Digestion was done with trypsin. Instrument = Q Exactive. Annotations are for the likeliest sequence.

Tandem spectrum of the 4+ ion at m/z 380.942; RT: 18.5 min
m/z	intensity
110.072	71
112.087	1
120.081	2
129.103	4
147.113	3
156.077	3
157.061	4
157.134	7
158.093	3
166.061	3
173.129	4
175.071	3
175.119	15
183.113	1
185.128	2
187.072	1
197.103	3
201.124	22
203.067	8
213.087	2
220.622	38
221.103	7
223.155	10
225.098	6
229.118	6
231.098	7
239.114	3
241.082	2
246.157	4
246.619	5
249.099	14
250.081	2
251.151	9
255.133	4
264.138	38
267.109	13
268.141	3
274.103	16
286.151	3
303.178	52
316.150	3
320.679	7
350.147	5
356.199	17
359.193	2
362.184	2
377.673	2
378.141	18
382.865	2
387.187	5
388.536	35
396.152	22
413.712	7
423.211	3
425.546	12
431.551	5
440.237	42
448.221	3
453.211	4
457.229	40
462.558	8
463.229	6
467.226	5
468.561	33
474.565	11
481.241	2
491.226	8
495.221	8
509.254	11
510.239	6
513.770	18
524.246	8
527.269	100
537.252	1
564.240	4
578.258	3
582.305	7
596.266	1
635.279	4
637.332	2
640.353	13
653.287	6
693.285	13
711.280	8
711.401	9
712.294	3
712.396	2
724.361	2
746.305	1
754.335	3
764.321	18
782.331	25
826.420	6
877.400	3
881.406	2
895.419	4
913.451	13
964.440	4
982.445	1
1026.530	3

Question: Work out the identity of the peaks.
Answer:
y1: 175.119
y2: 246.157
y3: 303.178
y4: 440.237
y4^2: 220.622
y5: 527.269
y5^2: 264.138
y6: 640.353
y6^2: 320.679
y7^2: 356.199
y8: 826.420
y8^2: 413.712
y9: 913.451
y9^2: 457.229
y10: 1026.530
y10^2: 513.770
y11^2: 582.305
y11^3: 388.536
y12^3: 431.551
y13^3: 474.565
b2: 229.118
b4: 495.221
b8: 881.406
y1-NH3: 158.093
y3-NH3: 286.151
y4-NH3: 423.211
y5-H2O: 509.254
y5-NH3: 510.239
y5-H2O^2: 255.133
y9-H2O^2: 448.221
a2: 201.124
a4: 467.226
int AI-CO: 157.134
int SD-CO: 175.071
int AI: 185.128
int DA: 187.072
int SH-CO: 197.103
int SD: 203.067
int HI-CO: 223.155
int SH: 225.098
int EH-CO: 239.114
int EH-H2O: 249.099
int HI: 251.151
int EH: 267.109
int SDA: 274.103
int ISD: 316.150
int EEH-H2O: 378.141
int ISDA: 387.187
int EEH: 396.152
int HISD: 453.211
imm H: 110.072
imm R-NH3: 112.087

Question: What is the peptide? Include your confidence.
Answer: {"VEEHISDAISHGAR": "almost certain, 99%"}

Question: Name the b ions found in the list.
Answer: b2, b4 and b8.

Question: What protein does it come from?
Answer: Succinate-semialdehyde dehydrogenase (GPY51_03460, A0A6L9JMJ0), residues 342 to 355.

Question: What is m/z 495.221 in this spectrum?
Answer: The signal at m/z 495.221 is annotated b4: the first 4 residues (VEEH), charge 1+.